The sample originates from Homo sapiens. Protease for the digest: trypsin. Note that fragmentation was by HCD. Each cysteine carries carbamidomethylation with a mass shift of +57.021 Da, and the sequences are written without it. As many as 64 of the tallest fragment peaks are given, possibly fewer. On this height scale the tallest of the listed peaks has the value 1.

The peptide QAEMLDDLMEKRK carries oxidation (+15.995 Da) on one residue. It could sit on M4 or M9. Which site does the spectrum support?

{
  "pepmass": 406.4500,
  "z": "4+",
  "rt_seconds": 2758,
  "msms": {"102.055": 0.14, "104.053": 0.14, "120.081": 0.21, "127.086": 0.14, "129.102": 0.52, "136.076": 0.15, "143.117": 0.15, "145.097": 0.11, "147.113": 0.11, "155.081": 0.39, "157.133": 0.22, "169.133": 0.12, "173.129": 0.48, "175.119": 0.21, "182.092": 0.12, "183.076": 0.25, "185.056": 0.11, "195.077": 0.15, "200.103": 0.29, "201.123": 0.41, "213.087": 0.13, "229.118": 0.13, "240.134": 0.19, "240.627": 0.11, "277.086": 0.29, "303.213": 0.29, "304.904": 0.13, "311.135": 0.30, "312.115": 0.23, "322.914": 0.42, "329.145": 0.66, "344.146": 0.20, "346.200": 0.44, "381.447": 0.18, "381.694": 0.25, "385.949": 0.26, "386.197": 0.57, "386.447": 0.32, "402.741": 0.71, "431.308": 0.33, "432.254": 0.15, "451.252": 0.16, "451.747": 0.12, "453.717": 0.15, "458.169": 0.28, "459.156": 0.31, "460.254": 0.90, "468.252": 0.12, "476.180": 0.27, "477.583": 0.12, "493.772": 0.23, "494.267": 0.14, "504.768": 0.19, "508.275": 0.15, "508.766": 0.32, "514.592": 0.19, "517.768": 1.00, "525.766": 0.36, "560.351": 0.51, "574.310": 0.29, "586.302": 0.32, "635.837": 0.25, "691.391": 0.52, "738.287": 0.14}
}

Site: M4. Peptide: QAEM(ox)LDDLMEKRK. Supporting ion data: y6++ at 402.741, y7++ at 460.254 and y8++ at 517.768. Fit: M4, not M9.

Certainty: 90%
Fragment matches:
| m/z | ion |
|---|---|
| 147.113 | y1 |
| 303.213 | y2 |
| 431.308 | y3 |
| 560.351 | y4 |
| 691.391 | y5 |
| 346.200 | y5++ |
| 402.741 | y6++ |
| 460.254 | y7++ |
| 517.768 | y8++ |
| 574.310 | y9++ |
| 200.103 | b2 |
| 329.145 | b3 |
| 476.180 | b4 |
| 129.102 | y1-H2O |
| 451.252 | y7-H2O++ |
| 508.766 | y8-H2O++ |
| 182.092 | b2-H2O |
| 183.076 | b2-NH3 |
| 311.135 | b3-H2O |
| 312.115 | b3-NH3 |
| 458.169 | b4-H2O |
| 459.156 | b4-NH3 |
| 201.123 | internal LD-CO |
| 229.118 | internal LD |
| 277.086 | internal EM(ox) |
| 344.146 | internal LDD |
| 102.055 | E immonium |
| 104.053 | M immonium |